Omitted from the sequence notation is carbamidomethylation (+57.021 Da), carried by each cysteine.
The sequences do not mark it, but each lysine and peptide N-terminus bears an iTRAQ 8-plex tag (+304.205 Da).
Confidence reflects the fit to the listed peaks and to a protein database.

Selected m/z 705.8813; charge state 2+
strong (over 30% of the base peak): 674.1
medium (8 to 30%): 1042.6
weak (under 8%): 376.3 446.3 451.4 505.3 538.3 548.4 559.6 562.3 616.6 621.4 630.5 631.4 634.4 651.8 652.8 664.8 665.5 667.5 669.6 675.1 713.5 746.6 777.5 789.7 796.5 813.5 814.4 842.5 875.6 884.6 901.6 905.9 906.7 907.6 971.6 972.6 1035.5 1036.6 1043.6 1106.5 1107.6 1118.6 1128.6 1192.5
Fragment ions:
  376.3 b1
  505.3 b2
  559.6 y5
  616.6 b3-H2O
  634.4 b3
  906.7 y8
  907.6 y8 isotope
  1035.5 y9
  1036.6 y9 isotope
Putative peptide: AEEM(+15.99)ALSLAR (confidence 0.90)
Molecular formula: C52[13C]7H103N16[15N]O20S; Cleavages seen: 4 of 9; From protein: RanBP-type and C3HC4-type zinc finger-containing protein 1 (Rbck1, Q62921); Position in protein: 8-17; Measured neutral mass: 1409.748 Da

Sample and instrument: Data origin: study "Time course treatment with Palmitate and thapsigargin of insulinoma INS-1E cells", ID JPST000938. The specimen is from Rattus rattus. The sample was digested using trypsin. Setup: LTQ Orbitrap Velos, CID. MS2 resolution: low (0.5 m/z tolerance).